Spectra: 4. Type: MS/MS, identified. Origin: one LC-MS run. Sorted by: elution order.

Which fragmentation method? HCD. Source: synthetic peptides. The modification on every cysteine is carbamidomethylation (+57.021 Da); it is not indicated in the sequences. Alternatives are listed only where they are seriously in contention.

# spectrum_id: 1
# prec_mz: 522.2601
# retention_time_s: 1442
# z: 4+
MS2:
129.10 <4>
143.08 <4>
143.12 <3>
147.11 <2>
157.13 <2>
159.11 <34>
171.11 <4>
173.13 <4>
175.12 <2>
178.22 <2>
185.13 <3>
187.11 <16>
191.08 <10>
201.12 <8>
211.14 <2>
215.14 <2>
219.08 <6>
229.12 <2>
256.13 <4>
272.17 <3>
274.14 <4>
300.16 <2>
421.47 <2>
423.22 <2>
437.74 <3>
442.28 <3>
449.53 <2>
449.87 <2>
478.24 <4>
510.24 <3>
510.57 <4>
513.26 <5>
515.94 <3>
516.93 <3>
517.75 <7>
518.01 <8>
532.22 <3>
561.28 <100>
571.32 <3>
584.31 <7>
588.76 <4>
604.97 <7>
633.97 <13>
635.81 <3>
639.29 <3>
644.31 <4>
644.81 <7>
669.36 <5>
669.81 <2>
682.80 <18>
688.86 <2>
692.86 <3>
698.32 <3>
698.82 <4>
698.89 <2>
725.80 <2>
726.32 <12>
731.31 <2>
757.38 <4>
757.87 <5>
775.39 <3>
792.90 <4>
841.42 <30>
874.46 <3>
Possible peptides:
- SVSMPAETAHISSPHHELR (prob. 90%)
Fragment matches: a2 = 159.11, int. IS-CO = 173.13, y1 = 175.12, b2 = 187.11, int. SM-CO = 191.08, int. IS = 201.12, int. SM = 219.08, b3-H2O = 256.13, b3 = 274.14, parent-H2O^4 = 517.75, parent-NH3^4 = 518.01, y15^3 = 561.28, y16^3 = 604.97, y17^3 = 633.97, y12^2 = 692.86, b14^2 = 698.32, b14^2+i = 698.82, y13^2 = 757.38, y13^2+i = 757.87, y14^2 = 792.90, y15^2 = 841.42

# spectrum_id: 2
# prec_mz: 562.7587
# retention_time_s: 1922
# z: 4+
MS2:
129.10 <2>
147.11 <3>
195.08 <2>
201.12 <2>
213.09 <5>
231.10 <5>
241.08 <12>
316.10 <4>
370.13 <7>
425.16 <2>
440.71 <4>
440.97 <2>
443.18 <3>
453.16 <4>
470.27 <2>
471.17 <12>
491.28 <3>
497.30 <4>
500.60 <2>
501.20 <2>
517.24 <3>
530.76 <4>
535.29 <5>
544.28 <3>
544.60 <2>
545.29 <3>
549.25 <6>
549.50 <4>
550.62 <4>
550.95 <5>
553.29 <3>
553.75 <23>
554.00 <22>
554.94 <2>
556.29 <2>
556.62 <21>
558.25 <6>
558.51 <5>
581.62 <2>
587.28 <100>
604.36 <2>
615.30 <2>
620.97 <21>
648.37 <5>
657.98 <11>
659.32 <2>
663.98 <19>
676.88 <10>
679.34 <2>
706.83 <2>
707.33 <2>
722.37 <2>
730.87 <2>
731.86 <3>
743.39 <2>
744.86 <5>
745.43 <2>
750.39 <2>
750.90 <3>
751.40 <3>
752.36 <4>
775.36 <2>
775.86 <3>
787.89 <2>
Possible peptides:
- EEETPLHCAAWHGYYSVAK (prob. 90%)
Fragment matches: y1-H2O = 129.10, y1 = 147.11, y2-NH3 = 201.12, a2 = 231.10, b2-H2O = 241.08, b3-H2O = 370.13, b4-H2O = 471.17, y13^3 = 517.24, y14^3 = 554.94, parent-H2O^4 = 558.25, parent-NH3^4 = 558.51, y15^3 = 587.28, y16^3 = 620.97, y17^3 = 663.98, y12^2 = 706.83, y12^2+i = 707.33, y13^2 = 775.36, y13^2+i = 775.86

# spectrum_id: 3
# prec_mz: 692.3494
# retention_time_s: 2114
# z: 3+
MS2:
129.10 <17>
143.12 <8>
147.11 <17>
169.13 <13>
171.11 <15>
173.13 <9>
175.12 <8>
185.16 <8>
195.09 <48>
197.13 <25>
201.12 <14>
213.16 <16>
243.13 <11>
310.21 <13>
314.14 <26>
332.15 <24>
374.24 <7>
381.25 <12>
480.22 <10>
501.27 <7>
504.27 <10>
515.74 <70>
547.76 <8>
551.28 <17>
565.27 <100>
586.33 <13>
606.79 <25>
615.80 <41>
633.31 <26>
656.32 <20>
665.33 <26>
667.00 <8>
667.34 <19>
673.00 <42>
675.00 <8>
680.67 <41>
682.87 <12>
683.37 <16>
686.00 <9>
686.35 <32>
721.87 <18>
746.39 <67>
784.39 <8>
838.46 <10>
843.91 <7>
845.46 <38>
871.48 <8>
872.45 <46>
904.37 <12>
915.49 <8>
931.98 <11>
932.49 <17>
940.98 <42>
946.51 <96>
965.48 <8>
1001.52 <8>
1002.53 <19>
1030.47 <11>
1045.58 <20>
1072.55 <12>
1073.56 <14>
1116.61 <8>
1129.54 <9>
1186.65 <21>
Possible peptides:
- GHHPKSGEEAVTVLEDLEK (prob. 99%)
Fragment matches: y1-H2O = 129.10, int. AV-CO = 143.12, y1 = 147.11, int. AV = 171.11, int. VT-CO = 173.13, int. VL-CO = 185.16, b2 = 195.09, int. VT = 201.12, int. VL = 213.16, int. LE = 243.13, b3-H2O = 314.14, b3 = 332.15, b9^2 = 480.22, y4 = 504.27, b10^2 = 515.74, b11^2 = 565.27, b12-H2O^2 = 606.79, b12^2 = 615.80, y5 = 633.31, b13-H2O^2 = 656.32, b13^2 = 665.33, parent-H2O^3 = 686.35, b14^2 = 721.87, y6 = 746.39, b16^2 = 843.91, y7 = 845.46, y16^2 = 872.45, y17-H2O^2 = 931.98, y17^2 = 940.98, y8 = 946.51, b10 = 1030.47, y9 = 1045.58, y10 = 1116.61, b11 = 1129.54

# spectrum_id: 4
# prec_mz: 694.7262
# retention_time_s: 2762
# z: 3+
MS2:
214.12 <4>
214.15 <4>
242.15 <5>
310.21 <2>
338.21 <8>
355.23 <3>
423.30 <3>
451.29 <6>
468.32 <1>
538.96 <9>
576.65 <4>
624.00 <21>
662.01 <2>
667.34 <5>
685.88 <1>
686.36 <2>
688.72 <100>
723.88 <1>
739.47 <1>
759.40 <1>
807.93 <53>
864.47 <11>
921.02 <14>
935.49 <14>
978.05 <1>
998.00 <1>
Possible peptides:
- QLILPALGSGKEELNLVCK (prob. 90%)
Fragment matches: a2 = 214.15, b2 = 242.15, b3-NH3 = 338.21, b3 = 355.23, b4-NH3 = 451.29, b4 = 468.32, y16^3 = 576.65, y12^2 = 667.34, parent-H2O^3 = 688.72, y13^2 = 723.88, y14^2 = 759.40, y15^2 = 807.93, y16^2 = 864.47, y17^2 = 921.02